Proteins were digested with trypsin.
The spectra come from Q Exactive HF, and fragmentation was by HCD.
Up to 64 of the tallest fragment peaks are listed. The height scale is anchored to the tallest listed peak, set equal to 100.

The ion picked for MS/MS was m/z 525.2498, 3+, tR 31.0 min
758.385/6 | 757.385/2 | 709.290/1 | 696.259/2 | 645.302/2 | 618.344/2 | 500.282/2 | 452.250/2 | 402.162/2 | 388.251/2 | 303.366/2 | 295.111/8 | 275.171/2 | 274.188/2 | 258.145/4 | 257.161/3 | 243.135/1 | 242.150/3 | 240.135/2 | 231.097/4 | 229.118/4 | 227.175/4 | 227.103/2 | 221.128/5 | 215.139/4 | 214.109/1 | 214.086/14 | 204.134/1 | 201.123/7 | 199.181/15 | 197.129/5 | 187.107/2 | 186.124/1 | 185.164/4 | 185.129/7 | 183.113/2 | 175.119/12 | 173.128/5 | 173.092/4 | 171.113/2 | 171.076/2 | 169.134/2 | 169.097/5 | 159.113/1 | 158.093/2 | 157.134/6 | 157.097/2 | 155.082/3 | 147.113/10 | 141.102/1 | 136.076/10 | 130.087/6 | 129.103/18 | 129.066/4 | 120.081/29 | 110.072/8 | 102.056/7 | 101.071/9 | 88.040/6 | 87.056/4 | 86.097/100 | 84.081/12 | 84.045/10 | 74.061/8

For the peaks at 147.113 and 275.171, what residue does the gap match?
The distance between the peaks is 128.058, which fits the residue mass of glutamine (Q), 128.059.

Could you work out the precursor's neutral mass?
(m/z − 1.00728) × 3 = 1572.728 Da.

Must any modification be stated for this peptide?
Yes, record oxidation on M2 and oxidation on M8.

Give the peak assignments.
y1^2 = 74.061 | imm(E-H2O) = 84.045 | imm(K-NH3) = 84.081 | imm(L/I) = 86.097 | imm(N) = 87.056 | imm(D) = 88.040 | imm(Q) = 101.071 | imm(E) = 102.056 | imm(F) = 120.081 | y1-H2O = 129.103 | y1-NH3 = 130.087 | y1 = 147.113 | internal-AT-H2O = 155.082 | internal-AT = 173.092 | internal-DL-CO = 201.123 | internal-EL-CO = 215.139 | internal-DL = 229.118 | internal-TE = 231.097 | internal-LQ = 242.150 | internal-EL = 243.135 | y2-H2O = 257.161 | y2-NH3 = 258.145 | y2 = 275.171 | b2 = 295.111 | y3 = 388.251 | internal-ATND = 402.162 | y5 = 618.344 | b6 = 696.259

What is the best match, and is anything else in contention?
1. FM(+15.99)ATNDLM(+15.99)TELQK: 98%

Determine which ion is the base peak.
mz=86.097; ion=imm(L/I); description=the immonium ion of leucine or isoleucine

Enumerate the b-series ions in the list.
b2 and b6.

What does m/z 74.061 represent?
The peak at m/z 74.061 comes from y1^2, that is, the last residue (K), charge 2+.

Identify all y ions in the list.
y1, y2, y3 and y5.